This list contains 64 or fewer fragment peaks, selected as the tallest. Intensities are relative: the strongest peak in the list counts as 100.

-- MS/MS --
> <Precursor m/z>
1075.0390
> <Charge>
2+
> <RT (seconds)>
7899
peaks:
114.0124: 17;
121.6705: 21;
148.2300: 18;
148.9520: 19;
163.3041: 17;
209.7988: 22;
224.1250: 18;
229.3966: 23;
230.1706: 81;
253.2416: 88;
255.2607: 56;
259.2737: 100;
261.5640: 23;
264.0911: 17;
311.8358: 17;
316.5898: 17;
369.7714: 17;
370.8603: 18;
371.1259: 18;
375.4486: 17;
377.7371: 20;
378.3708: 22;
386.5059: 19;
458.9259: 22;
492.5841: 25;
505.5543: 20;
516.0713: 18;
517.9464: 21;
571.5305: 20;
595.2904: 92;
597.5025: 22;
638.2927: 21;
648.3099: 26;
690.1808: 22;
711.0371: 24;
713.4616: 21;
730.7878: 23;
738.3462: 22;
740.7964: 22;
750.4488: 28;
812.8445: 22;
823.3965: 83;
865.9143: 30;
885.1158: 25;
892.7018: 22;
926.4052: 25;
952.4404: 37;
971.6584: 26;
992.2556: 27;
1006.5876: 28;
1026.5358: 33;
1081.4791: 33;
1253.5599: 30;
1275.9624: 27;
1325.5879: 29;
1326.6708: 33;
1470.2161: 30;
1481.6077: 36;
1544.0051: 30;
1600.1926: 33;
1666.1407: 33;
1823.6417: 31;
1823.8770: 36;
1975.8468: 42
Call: (tmt)-YSDIDEEGNFSSSIK(tmt) (strong)
Modified residues: a TMT 6/10/11-plex tag on the N-terminus and a TMT 6/10/11-plex tag on K15
Theoretical neutral mass: 2148.0628 Da
Precursor error: +0.3 ppm
Bond coverage: 5 of 14
Measured neutral mass: 2148.063 Da
Peaks accounted for:
intact tag 230.1706
b3 595.2904
y5 750.4488
b5 823.3965
b6 952.4404
b7 1081.4791
y10 1326.6708

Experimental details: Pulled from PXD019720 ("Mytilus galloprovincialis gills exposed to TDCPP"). Sample source (organism): Mytilus galloprovincialis. Sample details: run type: fraction series; material: gills; mixed conditions: control, solvent control (acetone) and TDCPP 10 µg/L at 7 and 28 days; extract: high pH reversed-phase peptide fraction; fraction: fraction 3. For digestion, trypsin was used. Data acquired on LTQ Orbitrap Elite.